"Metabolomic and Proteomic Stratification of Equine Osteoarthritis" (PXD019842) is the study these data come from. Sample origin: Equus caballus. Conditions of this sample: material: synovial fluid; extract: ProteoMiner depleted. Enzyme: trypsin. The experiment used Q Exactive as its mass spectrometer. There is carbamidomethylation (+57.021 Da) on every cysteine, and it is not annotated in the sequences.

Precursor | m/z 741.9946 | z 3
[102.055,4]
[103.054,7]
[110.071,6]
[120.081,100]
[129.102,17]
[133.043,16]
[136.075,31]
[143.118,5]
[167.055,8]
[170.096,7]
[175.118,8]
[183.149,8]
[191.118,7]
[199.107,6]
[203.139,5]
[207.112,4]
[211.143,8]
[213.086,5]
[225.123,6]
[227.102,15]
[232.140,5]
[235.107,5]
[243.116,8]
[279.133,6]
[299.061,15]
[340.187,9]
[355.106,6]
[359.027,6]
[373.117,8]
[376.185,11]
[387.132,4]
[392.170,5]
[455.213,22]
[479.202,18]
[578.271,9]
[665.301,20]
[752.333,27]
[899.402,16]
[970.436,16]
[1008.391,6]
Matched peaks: 175.118: y(1) +R | 232.140: y(2) +G | 392.170: y(3) +C | 479.202: y(4) +S | 578.271: y(5) +V | 665.301: y(6) +S | 752.333: y(7) +S | 899.402: y(8) +F | 970.436: y(9) +A | 1008.391: b(8) | 213.086: b(2)-H2O | 373.117: b(3)-H2O | 102.055: a(1) | 199.107: PE-CO internal | 207.112: FS-CO internal | 227.102: PE internal | 235.107: FS internal | 340.187: PEL internal | 387.132: CPE internal | 455.213: PELD internal | 120.081: imm. F | 133.043: imm. C(cam) | 136.075: imm. Y
Best candidate: ETCPELDYFVAFSSVSCGR
Estimated probability: 99%
Chemical formula: C96H142N24O33S2; Monoisotopic mass: 2222.9613 Da; Mass error: +0.3 ppm; Intensity explained: 73%; Bonds covered: 10 of 18; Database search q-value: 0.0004; Protein: Fatty acid synthase (FASN, F7DDN1)